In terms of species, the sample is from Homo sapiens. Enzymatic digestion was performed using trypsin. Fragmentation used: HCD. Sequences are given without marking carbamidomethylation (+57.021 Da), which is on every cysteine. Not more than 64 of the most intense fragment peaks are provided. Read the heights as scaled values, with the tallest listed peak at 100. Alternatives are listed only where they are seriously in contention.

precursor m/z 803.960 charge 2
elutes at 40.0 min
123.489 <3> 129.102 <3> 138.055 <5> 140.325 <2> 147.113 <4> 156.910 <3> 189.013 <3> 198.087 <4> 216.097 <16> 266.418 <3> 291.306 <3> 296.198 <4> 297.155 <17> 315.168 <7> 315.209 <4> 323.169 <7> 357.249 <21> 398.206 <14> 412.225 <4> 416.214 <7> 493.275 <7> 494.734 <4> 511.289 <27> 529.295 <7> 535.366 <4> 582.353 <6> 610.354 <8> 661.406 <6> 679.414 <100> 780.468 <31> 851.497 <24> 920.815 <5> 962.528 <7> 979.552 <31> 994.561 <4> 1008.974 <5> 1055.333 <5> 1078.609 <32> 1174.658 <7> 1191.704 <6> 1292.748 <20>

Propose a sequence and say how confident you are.
NTVTLVQATPPQPIK, probability 99%

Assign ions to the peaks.
y1-H2O 129.102; y1 147.113; b2-H2O 198.087; b2 216.097; b3-H2O 297.155; b3 315.168; internal PPQ 323.169; y3 357.249; b4-H2O 398.206; b4 416.214; b5-H2O 511.289; b5 529.295; y5 582.353; b6-H2O 610.354; y6 679.414; y7 780.468; y8 851.497; y9-NH3 962.528; y9 979.552; y10 1078.609; y11 1191.704; y12 1292.748

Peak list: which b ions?
b2, b3, b4 and b5.